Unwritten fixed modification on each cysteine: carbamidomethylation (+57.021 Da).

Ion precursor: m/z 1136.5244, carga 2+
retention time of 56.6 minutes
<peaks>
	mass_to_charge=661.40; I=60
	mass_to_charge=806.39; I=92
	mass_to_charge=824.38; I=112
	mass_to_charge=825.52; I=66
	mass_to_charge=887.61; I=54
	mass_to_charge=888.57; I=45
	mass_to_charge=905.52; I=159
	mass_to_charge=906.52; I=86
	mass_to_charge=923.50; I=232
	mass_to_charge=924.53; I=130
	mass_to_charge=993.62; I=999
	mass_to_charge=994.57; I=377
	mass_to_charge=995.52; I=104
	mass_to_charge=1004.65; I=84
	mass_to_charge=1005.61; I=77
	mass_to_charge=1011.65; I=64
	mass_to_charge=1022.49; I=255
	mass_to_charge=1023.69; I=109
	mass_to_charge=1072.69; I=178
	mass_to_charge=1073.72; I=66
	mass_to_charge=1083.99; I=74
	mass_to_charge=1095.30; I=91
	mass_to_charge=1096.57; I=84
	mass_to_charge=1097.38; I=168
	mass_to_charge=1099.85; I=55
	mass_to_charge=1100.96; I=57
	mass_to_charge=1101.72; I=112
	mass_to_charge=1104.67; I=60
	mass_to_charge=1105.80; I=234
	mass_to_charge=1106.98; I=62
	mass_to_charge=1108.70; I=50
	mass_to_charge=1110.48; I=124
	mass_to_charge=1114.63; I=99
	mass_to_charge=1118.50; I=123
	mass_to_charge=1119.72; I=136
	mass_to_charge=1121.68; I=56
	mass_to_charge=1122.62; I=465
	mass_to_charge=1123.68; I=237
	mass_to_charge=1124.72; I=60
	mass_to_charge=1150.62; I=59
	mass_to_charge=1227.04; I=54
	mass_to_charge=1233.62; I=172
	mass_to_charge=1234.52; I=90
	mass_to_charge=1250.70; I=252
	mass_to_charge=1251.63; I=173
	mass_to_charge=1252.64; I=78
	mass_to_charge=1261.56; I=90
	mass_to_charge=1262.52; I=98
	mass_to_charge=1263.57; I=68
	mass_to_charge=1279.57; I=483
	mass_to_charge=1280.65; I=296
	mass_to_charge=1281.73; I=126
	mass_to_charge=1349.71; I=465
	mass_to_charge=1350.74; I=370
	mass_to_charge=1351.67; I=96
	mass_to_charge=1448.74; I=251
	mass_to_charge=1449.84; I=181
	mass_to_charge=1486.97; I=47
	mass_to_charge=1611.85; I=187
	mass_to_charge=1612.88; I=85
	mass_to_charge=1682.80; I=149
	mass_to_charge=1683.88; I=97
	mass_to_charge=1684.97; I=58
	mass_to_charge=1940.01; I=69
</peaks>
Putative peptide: unidentified
Measured neutral mass: 2271.034 Da

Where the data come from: organism=Mus musculus. Experimental condition: run type: fraction series; material: brain; extract: whole proteome, in-gel tryptic digest; fraction: 2. The proteins underwent trypsin digestion. The spectra come from LTQ Orbitrap, and fragmentation was by CID. Fragment tolerance: 0.5 m/z.